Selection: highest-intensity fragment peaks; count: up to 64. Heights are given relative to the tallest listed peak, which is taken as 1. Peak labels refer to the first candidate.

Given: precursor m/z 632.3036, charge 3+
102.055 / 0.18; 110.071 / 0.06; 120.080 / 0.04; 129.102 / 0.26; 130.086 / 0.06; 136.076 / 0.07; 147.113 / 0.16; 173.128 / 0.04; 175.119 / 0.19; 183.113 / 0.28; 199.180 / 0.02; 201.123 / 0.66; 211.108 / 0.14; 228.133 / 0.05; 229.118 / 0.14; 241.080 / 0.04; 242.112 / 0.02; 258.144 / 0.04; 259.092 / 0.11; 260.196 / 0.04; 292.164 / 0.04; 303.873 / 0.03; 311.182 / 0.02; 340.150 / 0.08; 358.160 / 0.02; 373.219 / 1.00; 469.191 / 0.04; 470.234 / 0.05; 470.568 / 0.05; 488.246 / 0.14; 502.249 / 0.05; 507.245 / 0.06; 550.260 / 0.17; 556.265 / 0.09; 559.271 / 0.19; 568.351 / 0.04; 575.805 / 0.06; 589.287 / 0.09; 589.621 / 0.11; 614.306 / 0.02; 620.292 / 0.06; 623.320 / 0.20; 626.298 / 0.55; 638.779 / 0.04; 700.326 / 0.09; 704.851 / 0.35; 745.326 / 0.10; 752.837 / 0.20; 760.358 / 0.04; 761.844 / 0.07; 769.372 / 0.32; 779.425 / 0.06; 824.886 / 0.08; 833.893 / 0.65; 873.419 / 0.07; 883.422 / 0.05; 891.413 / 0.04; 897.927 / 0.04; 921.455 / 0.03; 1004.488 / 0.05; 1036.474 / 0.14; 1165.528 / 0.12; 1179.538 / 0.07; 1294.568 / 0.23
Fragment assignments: y1 (175.119); y3 (373.219); y4 (488.246); y6 (700.326); y8^2 (502.249); y9^2 (559.271); y10^2 (623.320); y11^2 (704.851); y12^2 (769.372); y13^2 (833.893); y13^3 (556.265); y14^2 (883.422); b2 (229.118); b3 (358.160); b12^2 (761.844); y4-18 (470.234); y13-18^2 (824.886); b2-18 (211.108); b3-18 (340.150); b4-18 (469.191); b9-18^2 (589.287); b12-18^2 (752.837); a1 (102.055); a2 (201.123); precursor-18^3 (626.298); int EE-18 (241.080); int EE (259.092); int YK (292.164); imm. F (120.080); imm. Y (136.076)
Candidate: EVEEYKNFRPDDPTR - 99%
Mods: none
Molecular formula: C82H123N23O29
Calculated mass: 1893.8857 Da
Bond coverage: 11 of 14
Source protein: Dynamin-2 (DNM2, P50570)
Residues: 310-324
Measured neutral mass: 1893.889 Da
Order not shown by the fragments: F8-R9, P10-D11, P13-T14

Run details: The sample comes from Homo sapiens. Sample conditions: material: right atrium biopsy; clinical group: mitral valve regurgitation; fraction: 8. The peptides result from digestion with trypsin. Instrument: Q Exactive, HCD.